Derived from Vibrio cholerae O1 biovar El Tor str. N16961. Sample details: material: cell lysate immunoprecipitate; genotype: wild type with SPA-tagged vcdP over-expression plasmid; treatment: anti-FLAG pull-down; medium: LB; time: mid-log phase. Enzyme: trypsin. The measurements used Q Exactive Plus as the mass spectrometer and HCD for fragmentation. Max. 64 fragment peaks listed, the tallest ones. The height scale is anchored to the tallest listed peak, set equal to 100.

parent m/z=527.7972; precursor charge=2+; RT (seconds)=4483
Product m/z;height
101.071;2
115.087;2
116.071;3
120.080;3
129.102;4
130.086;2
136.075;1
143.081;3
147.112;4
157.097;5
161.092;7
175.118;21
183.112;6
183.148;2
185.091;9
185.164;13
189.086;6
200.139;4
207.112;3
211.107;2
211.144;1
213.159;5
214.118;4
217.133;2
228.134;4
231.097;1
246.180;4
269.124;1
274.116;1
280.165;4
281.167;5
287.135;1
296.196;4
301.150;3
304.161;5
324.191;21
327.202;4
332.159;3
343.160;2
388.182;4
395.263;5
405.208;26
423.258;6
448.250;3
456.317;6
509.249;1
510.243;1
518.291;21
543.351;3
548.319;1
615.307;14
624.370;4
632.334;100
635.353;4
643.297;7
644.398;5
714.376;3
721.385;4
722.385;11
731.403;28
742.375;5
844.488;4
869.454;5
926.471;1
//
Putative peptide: (-17.03)-QVLVNITER, 99%
Theoretical neutral mass: 1053.5819 Da; Intensity explained: 69%; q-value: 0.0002; Protein's organism: Vibrio cholerae; Neutral mass: 1053.580 Da; Residues whose order the peaks leave open: Q1-V2
Marked peaks:
632.334 → y5
731.403 → y6
405.208 → y3
175.118 → y1
518.291 → y4
324.191 → b3
615.307 → y5-NH3
185.164 → int. VL-CO
183.112 → a2
423.258 → b4
395.263 → a4
213.159 → int. VL
304.161 → y2
214.118 → int. VN
228.134 → int. NI
388.182 → y3-NH3
844.488 → y7
296.196 → a3
200.139 → int. NI-CO
327.202 → int. LVN
714.376 → y6-NH3
211.107 → b2
101.071 → immonium Q
287.135 → y2-NH3
231.097 → int. TE